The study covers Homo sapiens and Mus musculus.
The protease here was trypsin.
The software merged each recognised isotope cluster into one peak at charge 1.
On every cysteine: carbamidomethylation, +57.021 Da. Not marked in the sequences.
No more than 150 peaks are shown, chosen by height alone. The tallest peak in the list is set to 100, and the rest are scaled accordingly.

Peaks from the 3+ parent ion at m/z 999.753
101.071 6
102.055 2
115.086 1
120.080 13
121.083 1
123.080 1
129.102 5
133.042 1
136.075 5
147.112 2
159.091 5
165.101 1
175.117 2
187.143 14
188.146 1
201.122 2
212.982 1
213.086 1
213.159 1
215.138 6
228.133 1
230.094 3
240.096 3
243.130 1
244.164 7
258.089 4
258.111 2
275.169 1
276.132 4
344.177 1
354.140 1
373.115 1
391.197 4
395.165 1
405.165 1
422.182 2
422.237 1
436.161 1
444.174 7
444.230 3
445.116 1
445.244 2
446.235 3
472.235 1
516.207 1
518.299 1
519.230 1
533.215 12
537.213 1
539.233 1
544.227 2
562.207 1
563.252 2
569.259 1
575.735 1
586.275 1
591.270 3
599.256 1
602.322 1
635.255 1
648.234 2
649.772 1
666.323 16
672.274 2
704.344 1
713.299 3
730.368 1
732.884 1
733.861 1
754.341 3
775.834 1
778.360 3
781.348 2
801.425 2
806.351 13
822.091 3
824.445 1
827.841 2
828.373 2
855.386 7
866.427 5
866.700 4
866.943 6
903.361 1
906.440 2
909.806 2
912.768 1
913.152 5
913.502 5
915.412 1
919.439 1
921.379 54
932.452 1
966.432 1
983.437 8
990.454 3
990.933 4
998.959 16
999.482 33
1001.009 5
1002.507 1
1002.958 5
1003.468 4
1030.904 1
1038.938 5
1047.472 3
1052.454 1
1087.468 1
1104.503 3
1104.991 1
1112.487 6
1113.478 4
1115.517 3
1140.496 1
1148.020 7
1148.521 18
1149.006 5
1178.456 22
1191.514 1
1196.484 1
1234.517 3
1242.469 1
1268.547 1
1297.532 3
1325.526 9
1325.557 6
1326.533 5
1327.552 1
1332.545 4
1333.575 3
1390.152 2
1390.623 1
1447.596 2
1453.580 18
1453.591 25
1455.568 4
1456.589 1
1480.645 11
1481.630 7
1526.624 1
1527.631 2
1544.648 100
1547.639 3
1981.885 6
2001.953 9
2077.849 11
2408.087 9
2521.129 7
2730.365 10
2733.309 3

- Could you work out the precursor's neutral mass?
  2996.237 Da, from (m/z − 1.00728) × 3.

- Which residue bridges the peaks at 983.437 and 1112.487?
  A gap of 129.050 fits glutamate (E), residue mass 129.043.

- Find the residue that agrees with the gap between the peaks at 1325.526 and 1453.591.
  The gap is 128.065, which matches glutamine (Q), residue mass 128.059.

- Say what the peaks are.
  101.071	imm. Q
102.055	imm. E
120.080	imm. F
121.083	imm. F 13C
129.102	y1-H2O
133.042	imm. C(cam)
136.075	imm. Y
147.112	y1
159.091	imm. W
213.086	int DP
230.094	int PC-CO
244.164	y2
258.089	int PC
276.132	int FQ
373.115	int DPC
391.197	y3
395.165	b7-NH3^2
436.161	int CFQ
533.215	int PCFQ
562.207	int PDGYE
563.252	b5
591.270	y5
754.341	y6
775.834	b13^2
778.360	a7
806.351	b7
827.841	y14-H2O^2
855.386	y7
903.361	b8-H2O
921.379	b8
983.437	y8
1038.938	y17^2
1112.487	y9
1178.456	b10
1297.532	a11
1325.526	b11
1326.533	b11 13C
1447.596	y12
1453.591	b12
1480.645	y13-CH4SO
1526.624	y13-H2O
1527.631	y13-NH3
1544.648	y13

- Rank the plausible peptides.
  GSRDFGWDPCFQPDGYEQTYAEM(ox)PK, 99%

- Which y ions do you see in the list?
  y1, y2, y3, y5, y6, y7, y8, y9, y12, y13 and y17.

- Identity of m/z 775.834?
  The ion observed at m/z 775.834 is b13^2. It represents the first 13 residues (GSRDFGWDPCFQP), charge 2+.

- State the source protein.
  Inosine triphosphate pyrophosphatase (Itpa, Q9D892, Mus musculus), residues 145 to 169.